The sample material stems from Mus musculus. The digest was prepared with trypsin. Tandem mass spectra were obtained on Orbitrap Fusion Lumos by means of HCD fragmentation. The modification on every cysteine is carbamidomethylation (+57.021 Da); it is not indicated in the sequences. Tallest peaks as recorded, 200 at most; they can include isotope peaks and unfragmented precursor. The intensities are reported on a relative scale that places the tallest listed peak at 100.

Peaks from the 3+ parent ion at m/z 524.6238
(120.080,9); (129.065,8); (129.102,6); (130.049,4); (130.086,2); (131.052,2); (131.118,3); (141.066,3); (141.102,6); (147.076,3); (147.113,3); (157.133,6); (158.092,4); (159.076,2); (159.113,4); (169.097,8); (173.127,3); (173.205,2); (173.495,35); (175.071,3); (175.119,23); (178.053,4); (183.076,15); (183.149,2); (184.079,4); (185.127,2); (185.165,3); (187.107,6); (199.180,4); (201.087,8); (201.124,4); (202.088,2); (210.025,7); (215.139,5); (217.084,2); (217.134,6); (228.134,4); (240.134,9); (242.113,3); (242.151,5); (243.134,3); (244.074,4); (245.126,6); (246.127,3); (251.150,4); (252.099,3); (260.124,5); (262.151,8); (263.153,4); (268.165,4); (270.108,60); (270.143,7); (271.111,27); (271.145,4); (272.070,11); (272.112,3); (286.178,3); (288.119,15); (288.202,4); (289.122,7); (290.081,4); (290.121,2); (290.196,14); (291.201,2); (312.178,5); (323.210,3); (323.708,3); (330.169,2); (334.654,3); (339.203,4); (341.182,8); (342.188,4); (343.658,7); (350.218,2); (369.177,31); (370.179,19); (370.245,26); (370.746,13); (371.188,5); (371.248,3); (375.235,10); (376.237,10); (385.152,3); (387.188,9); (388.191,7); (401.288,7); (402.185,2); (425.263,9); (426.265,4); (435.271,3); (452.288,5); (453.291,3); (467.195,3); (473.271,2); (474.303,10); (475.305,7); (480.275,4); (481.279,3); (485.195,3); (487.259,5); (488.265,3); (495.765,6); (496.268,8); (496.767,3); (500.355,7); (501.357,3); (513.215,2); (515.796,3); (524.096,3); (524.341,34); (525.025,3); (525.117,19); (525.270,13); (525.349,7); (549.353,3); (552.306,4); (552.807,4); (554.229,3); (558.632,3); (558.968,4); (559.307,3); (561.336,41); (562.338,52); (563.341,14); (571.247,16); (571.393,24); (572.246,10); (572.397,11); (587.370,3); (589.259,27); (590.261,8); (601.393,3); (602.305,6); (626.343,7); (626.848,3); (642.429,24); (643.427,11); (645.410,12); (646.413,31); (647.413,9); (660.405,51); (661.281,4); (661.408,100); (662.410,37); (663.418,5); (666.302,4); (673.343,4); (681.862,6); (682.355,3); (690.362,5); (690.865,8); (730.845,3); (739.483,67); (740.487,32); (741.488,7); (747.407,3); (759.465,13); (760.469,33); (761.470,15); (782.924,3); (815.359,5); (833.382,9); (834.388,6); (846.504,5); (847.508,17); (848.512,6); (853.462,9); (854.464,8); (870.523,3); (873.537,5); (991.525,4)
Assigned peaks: 175.119 y(1) +R | 288.202 y(2) +L | 401.288 y(3) +I | 500.355 y(4) +V | 571.393 y(5) +A | 642.429 y(6) +A | 739.483 y(7) +P | 370.245 y(7)²⁺ | 589.259 b(6) | 343.658 b(7)²⁺ +P | 833.382 b(8) +F | 158.092 y(1)-NH3 | 485.195 b(5)-NH3 | 571.247 b(6)-H2O | 334.654 b(7)-H2O²⁺ | 690.865 b(14)-NH3²⁺ | 240.134 int. PAA | 242.113 int. GSP | 242.151 int. AAV | 339.203 int. PAAV | 452.288 int. PAAVI | 120.080 Imm-F | 370.746 y(7)²⁺ M+1 | 371.248 y(7)²⁺ M+2 | 453.291 int. PAAVI M+1 | 501.357 y(4) M+1 | 572.246 b(6)-H2O M+1 | 572.397 y(5) M+1 | 590.261 b(6) M+1 | 643.427 y(6) M+1 | 740.487 y(7) M+1 | 741.488 y(7) M+2 | 834.388 b(8) M+1
Candidates, best first:
* NKDSGSPFPAAVILR (very strong)
Modifications: none
Elemental formula: C70H114N20O21
Mass error: +1.8 ppm
Matched intensity: 25%
Source protein: Lymphokine-activated killer T-cell-originated protein kinase (Pbk, Q9JJ78)
Protein positions: 130-144
Protein's organism: Mus musculus
Precursor neutral mass: 1570.850 Da
Order not shown by the fragments: N1-S6